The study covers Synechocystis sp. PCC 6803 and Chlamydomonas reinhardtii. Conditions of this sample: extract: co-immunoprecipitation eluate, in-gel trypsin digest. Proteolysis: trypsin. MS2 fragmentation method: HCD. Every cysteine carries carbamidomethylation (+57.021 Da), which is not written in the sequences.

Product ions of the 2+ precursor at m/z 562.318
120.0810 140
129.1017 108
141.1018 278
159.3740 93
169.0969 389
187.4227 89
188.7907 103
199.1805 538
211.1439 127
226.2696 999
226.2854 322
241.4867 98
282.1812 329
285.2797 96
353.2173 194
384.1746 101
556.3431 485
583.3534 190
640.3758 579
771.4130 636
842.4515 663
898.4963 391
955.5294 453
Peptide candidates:
* APLAMGPTPLR (0.99)
Modified residues: none
Molecular formula: C50H86N14O13S
Bond coverage: 5 of 10
From protein: Kinesin motor domain-containing protein (CHLRE_13g588600v5, A0A2K3D0X3)
Protein's organism: Chlamydomonas reinhardtii
Order not fixed by the main ion series: A1-P2, P7-R11
What each peak is:
120.0810 140 n/a
129.1017 108 n/a
141.1018 278 a2
159.3740 93 n/a
169.0969 389 b2
187.4227 89 n/a
188.7907 103 n/a
199.1805 538 n/a
211.1439 127 internal-PL
226.2696 999 n/a
226.2854 322 n/a
241.4867 98 n/a
282.1812 329 b3
285.2797 96 n/a
353.2173 194 b4
384.1746 101 n/a
556.3431 485 n/a
583.3534 190 y5
640.3758 579 y6
771.4130 636 y7
842.4515 663 y8
898.4963 391 n/a
955.5294 453 y9